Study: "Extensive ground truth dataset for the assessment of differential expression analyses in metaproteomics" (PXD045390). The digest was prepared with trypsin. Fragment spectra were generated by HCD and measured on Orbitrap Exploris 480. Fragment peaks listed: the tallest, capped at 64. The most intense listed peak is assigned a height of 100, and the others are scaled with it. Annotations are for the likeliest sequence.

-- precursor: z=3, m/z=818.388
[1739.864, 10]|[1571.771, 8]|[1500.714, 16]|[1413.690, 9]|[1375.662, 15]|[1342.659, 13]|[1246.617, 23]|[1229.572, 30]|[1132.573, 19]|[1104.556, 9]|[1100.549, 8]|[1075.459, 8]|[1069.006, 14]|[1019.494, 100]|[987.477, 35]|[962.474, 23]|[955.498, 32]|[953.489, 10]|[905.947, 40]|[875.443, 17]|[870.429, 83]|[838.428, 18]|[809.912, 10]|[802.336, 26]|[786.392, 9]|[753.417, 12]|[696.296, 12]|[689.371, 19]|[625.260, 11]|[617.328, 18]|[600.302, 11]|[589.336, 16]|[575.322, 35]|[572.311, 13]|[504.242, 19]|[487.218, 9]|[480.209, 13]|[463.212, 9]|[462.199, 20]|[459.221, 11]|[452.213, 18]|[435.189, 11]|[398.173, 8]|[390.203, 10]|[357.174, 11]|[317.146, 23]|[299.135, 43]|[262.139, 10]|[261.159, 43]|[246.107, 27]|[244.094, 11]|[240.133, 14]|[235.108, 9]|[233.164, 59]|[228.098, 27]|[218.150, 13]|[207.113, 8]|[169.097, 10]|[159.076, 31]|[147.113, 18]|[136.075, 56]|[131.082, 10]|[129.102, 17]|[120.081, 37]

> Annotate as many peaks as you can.
147.113,y1
262.139,y2
753.417,y6
953.489,y8
1229.572,y10
1342.659,y11
1413.690,y12
1500.714,y13
1571.771,y14
786.392,y14²⁺
1739.864,y16
870.429,y16²⁺
905.947,y17²⁺
987.477,y18²⁺
1069.006,y19²⁺
159.076,b2
246.107,b3
317.146,b4
480.209,b5
129.102,y1-H2O
838.428,y16-CH4SO²⁺
228.098,b3-H2O
299.135,b4-H2O
462.199,b5-H2O
625.260,b6-H2O
696.296,b7-H2O
131.082,a2
452.213,a5
169.097,int(AP)
207.113,int(AY-CO)
235.108,int(AY)
240.133,int(APA)
398.173,int(AYY)
136.075,imm(Y)

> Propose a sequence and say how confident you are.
{"TGSAYYAPAASAIEM(ox)AESYLKDK": "almost certain"}
Likely co-fragmented peptide: FLENLGSWNPM(ox)LAK (2+), giving y2 218.150, b2 261.159, b3 390.203, b4 504.242, y5 575.322, b5 617.328, y7 875.443, y8 962.474, y9 1019.494, y11 1246.617, y12 1375.662